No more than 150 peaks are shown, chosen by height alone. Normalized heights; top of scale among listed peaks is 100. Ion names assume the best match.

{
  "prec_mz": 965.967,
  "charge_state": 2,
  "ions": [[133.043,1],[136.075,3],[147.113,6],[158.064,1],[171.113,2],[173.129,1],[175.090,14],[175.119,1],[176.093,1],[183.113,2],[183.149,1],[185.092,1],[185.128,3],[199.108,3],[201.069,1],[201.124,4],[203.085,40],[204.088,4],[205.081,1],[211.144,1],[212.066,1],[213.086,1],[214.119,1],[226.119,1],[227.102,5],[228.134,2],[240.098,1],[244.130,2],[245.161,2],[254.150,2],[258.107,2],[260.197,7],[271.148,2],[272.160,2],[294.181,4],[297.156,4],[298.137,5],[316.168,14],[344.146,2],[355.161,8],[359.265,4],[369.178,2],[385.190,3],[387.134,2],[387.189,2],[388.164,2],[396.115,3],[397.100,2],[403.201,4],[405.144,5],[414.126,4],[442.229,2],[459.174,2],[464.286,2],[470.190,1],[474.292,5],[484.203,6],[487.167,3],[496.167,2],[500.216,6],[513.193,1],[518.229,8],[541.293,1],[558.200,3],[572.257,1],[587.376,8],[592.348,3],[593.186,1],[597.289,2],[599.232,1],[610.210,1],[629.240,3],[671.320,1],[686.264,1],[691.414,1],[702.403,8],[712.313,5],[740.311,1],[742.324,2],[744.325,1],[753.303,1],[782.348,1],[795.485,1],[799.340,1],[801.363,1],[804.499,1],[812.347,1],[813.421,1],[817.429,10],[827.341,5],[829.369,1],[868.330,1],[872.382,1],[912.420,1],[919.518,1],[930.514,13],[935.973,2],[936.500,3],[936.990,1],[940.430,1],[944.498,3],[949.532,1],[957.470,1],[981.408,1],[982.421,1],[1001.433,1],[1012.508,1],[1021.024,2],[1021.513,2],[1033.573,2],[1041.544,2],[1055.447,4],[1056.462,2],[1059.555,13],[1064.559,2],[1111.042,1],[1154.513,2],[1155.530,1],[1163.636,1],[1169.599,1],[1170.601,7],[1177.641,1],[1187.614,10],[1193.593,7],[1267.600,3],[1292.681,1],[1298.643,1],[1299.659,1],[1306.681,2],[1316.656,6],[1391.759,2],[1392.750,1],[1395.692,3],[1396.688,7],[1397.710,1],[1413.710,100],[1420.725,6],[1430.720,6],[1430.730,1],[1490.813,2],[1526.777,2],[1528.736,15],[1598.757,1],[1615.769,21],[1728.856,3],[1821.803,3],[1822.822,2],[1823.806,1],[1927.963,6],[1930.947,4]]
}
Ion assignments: 1413.710: y12, 203.085: b2, 1615.769: y14, 1528.736: y13, 316.168: b3, 175.090: a2, 930.514: y8, 1059.555: y9, 817.429: y7, 1187.614: y10, 702.403: y6, 518.229: b5, 587.376: y5, 355.161: PEQ internal, 260.197: y2, 1396.688: y12-NH3, 500.216: b5-H2O, 147.113: y1, 1316.656: y11, 484.203: PEQE internal, 227.102: PE internal, 474.292: y4, 712.313: PEQELD internal, 359.265: y3, 403.201: b4, 201.124: IS internal, 204.088: b2 isotope, 1728.856: y15, 385.190: b4-H2O, 199.108: PE-CO internal, 185.128: AI internal, 1395.692: y12-H2O, 387.189: AISD internal, 597.289: PEQEL internal, 272.160: AIS internal, 1041.544: y9-H2O, 459.174: DDLD internal, 344.146: LDD internal, 254.150: AIS-H2O internal, 258.107: EQ internal, 183.113: IS-H2O internal, 470.190: DPEQ internal, 872.382: b8, 1169.599: y10-H2O, 176.093: a2 isotope, 173.129: IS-CO internal, 1001.433: b9, 1298.643: y11-H2O, 185.092: DP-CO internal, 213.086: DP internal, 240.098: EQ-H2O internal, 744.325: b7
Proposed peptide: MAISDPEQELDDLDVLK
Match probability: 99%
Molecular formula: C82H135N19O32S
Calculated mass: 1929.9241 Da
Intensity explained: 67%
Bond coverage: 15 of 16
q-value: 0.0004
Observed mass: 1929.919 Da
Order not fixed by the main ion series: M1-A2

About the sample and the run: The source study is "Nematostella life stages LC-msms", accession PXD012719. Taxonomy: Nematostella vectensis. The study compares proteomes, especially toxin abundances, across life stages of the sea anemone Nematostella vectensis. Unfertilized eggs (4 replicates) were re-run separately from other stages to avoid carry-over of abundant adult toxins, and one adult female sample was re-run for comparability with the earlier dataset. Proteins were proteolysed with trypsin. MS instrument: Q Exactive. Peaks come from MaxQuant's processed lists, in which most multiply charged fragments are given as 1+.